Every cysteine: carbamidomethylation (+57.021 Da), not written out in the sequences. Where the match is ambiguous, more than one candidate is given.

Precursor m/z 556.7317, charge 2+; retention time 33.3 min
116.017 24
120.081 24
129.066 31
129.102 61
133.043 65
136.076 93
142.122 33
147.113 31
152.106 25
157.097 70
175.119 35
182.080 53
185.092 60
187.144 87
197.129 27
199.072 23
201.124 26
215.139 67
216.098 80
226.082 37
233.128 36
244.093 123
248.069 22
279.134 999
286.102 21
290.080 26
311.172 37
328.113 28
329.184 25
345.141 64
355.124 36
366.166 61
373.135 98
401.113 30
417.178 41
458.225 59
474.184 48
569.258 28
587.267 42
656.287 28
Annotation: 182.080 = y1 | 279.134 = y2 | 366.166 = y3 | 215.139 = b2 | 329.184 = b3 | 458.225 = b4 | 587.267 = b5 | 197.129 = b2-H2O | 311.172 = b3-H2O | 569.258 = b5-H2O | 187.144 = a2 | 157.097 = SP-CO internal | 185.092 = SP internal | 216.098 = TN internal | 226.082 = NE-H2O internal | 244.093 = NE internal | 248.069 = CS internal | 290.080 = EC internal | 345.141 = TNE internal | 355.124 = NEE-H2O internal | 373.135 = NEE internal | 474.184 = TNEE internal | 133.043 = imm C(cam) | 136.076 = imm Y
Suggested sequence: LTNEECSPY (confidence 99%)
PTMs: only the fixed ones
Chemical formula: C46H69N11O19S
Monoisotopic mass: 1111.4492 Da
Share of listed intensity explained: 82%
Backbone bonds with an ion: 7 of 8
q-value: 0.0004
Source protein: ABC-type transporter, periplasmic component (Rmet_3518, Q1LHI6)
Organism: Cupriavidus metallidurans
Termini: one end was not made by the enzyme

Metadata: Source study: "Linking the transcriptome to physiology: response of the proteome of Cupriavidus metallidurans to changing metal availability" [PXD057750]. The sample originates from Cupriavidus metallidurans CH34. Experimental condition: medium: Tris-buffered mineral salt medium with sodium gluconate. Proteolytic enzyme: trypsin. The instrument in this experiment was Orbitrap Exploris 480; ions were fragmented by HCD.